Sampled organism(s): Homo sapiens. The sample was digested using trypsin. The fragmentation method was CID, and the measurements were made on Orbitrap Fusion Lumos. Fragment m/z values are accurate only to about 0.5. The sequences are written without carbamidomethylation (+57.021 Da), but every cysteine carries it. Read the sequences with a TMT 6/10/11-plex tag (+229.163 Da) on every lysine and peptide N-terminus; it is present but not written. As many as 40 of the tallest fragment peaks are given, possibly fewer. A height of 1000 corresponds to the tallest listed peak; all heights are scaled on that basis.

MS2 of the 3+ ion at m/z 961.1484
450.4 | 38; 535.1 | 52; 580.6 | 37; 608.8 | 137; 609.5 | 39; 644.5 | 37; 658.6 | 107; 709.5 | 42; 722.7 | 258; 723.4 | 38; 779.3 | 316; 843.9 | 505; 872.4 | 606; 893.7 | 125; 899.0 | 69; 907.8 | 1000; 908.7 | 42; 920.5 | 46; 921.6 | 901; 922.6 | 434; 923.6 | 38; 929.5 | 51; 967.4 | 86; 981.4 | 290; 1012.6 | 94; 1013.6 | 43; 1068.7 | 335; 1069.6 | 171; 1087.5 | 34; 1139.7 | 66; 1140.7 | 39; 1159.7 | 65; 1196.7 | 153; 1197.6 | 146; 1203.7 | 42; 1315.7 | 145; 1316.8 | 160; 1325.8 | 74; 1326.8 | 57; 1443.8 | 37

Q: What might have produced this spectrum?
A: HQCEDIFGVQLEGAFPDTMTK
Match probability: 99%

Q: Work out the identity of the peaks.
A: 450.4 [b5^2+]; 535.1 [y7^2+]; 580.6 [b7^2+]; 608.8 [b8^2+]; 658.6 [b9^2+]; 709.5 [y4]; 722.7 [b10^2+]; 779.3 [b11^2+]; 843.9 [b12^2+]; 872.4 [b13^2+]; 907.8 [b14^2+]; 921.6 [y6]; 922.6 [y6 M+1]; 981.4 [b15^2+]; 1012.6 [b6]; 1013.6 [b6 M+1]; 1068.7 [y7]; 1069.6 [y7 M+1]; 1139.7 [y8]; 1140.7 [y8 M+1]; 1159.7 [b7]; 1196.7 [y9]; 1197.6 [y9 M+1]; 1315.7 [b9]; 1325.8 [y10]; 1326.8 [y10 M+1]; 1443.8 [b10]

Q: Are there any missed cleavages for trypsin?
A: Zero missed sites.

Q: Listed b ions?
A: b5, b6, b7, b8, b9, b10, b11, b12, b13, b14 and b15.